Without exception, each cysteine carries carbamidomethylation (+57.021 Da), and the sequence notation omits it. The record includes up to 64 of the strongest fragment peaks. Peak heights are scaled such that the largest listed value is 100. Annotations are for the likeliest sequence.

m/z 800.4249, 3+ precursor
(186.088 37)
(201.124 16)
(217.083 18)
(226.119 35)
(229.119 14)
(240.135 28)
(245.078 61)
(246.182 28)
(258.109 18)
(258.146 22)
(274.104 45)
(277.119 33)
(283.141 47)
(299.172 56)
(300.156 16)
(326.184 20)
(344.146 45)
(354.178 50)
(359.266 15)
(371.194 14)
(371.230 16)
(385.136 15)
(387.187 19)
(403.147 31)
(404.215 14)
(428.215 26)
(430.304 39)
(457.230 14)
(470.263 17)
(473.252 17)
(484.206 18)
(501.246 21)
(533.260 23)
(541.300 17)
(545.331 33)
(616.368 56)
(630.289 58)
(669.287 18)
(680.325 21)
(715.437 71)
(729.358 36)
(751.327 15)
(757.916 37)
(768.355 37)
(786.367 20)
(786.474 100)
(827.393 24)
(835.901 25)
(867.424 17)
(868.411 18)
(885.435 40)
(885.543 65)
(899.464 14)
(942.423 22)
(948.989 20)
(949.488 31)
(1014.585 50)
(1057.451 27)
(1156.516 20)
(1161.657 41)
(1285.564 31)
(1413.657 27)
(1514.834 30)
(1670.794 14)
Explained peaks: 186.088 b_2, 201.124 int EV-CO, 217.083 int ED-CO, 226.119 int PGA, 229.119 int EV, 245.078 int ED, 246.182 y_2, 258.109 int ADA, 277.119 int FE, 283.141 int PGAG, 299.172 b_3, 300.156 int EVA, 354.178 int PGAGA, 359.266 y_3, 371.194 int ADAL, 428.215 b_4, 430.304 y_4, 501.246 int PGAGAF, 545.331 y_5, 616.368 y_6, 669.287 b_7-H2O, 715.437 y_7, 757.916 y_16^2, 768.355 b_8-H2O, 786.367 b_8, 786.474 y_8, 867.424 b_9-H2O, 868.411 b_9-NH3, 885.435 b_9, 885.543 y_9, 1014.585 y_10, 1161.657 y_11, 1514.834 y_16
Match: NAIEDGSVVPGAGAFEVAVADALVK (90%)
Mods: none
Theoretical neutral mass: 2398.2380 Da
Mass error: +6.2 ppm
Explained intensity: 61%
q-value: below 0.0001
Protein match: T-complex protein 1 subunit zeta (cct6a, A0A8C4IQT0)
Taxon: Dicentrarchus labrax
Order taken from the database: N1-A2, D5-V8, P10-A14, V24-K25
Likely also present: SADEVLISGIKEVDDFFEQEK (3+), giving 274.104 b_3, 403.147 b_4, 404.215 y_3, 533.260 y_4, 680.325 y_5, 827.393 y_6, 942.423 y_7, 1057.451 y_8, 1156.516 y_9, 1285.564 y_10, 1413.657 y_11, 1670.794 y_14

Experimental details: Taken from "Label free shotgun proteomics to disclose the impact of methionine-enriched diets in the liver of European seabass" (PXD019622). Sample origin: Dicentrarchus labrax. The digesting enzyme was trypsin. Spectra were acquired on Q Exactive.